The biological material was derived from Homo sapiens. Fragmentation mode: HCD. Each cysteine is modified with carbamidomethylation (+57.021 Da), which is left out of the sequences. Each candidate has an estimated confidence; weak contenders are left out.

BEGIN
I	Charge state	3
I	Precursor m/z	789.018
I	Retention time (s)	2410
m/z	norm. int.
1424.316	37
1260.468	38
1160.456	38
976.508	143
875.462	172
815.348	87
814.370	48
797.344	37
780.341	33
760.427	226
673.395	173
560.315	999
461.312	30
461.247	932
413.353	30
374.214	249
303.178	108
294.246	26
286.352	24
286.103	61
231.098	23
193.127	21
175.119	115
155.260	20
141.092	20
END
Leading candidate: AGGGSQENLDN(deam)DTETDSLVSAQR
Confidence: low
Other candidates: AGGGSQEN(deam)LDNDTETDSLVSAQR (very low); AGGGSQ(deam)ENLDNDTETDSLVSAQR (very low)
The doubt is over which residue is modified.
From protein: Segment polarity protein dishevelled homolog DVL-3 (DVL3, Q92997)
Protein positions: 121-143
Measured neutral mass: 2364.032 Da
Fragment assignments under the best match:
175.119  y1
303.178  y2
374.214  y3
461.247  y4
560.315  y5
673.395  y6
760.427  y7
875.462  y8
976.508  y9
814.370  b9
797.344  b9-17
231.098  internal TE